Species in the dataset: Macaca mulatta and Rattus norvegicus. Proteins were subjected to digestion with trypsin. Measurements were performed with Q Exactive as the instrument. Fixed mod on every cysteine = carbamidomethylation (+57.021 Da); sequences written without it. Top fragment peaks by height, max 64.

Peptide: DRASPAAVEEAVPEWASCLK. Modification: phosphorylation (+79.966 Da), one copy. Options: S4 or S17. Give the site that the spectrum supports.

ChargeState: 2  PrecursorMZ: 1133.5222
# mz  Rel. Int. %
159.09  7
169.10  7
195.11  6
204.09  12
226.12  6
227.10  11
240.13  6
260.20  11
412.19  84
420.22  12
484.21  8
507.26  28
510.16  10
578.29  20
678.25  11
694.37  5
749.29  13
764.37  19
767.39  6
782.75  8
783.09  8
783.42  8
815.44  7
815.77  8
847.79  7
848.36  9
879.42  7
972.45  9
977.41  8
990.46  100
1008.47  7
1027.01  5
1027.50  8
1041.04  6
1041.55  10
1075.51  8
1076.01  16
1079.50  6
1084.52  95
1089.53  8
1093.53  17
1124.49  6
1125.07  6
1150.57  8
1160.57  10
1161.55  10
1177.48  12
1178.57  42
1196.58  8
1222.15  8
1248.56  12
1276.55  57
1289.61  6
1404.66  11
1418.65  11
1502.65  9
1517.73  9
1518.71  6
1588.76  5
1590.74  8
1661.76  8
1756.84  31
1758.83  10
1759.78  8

Modification at S4 explains y8 at 990.46, b12 at 1276.55 and y16 at 1756.84; modification at S17 does not. Modification site S4, peptide DRAS(ph)PAAVEEAVPEWASCLK.

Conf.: 90%
Matched peaks: [(159.09, "immonium W"), (169.10, "int PA"), (227.10, "int PE"), (240.13, "int PAA"), (260.20, "y2"), (412.19, "b4-H3PO4"), (420.22, "y3"), (484.21, "int PEWA"), (507.26, "y4"), (510.16, "b4"), (578.29, "y5"), (678.25, "b6"), (749.29, "b7"), (764.37, "y6"), (848.36, "b8"), (879.42, "b9-H3PO4"), (972.45, "y8-H2O"), (977.41, "b9"), (990.46, "y8"), (1008.47, "b10-H3PO4"), (1027.01, "y19-H3PO4++"), (1076.01, "y19++"), (1079.50, "b11-H3PO4"), (1084.52, "precursor-H3PO4++"), (1089.53, "y9"), (1124.49, "precursor-H2O++"), (1160.57, "y10"), (1177.48, "b11"), (1178.57, "b12-H3PO4"), (1276.55, "b12"), (1289.61, "y11"), (1404.66, "b14-H3PO4"), (1418.65, "y12"), (1502.65, "b14"), (1517.73, "y13"), (1588.76, "y14"), (1590.74, "b15-H3PO4"), (1661.76, "b16-H3PO4"), (1756.84, "y16"), (1759.78, "b16")]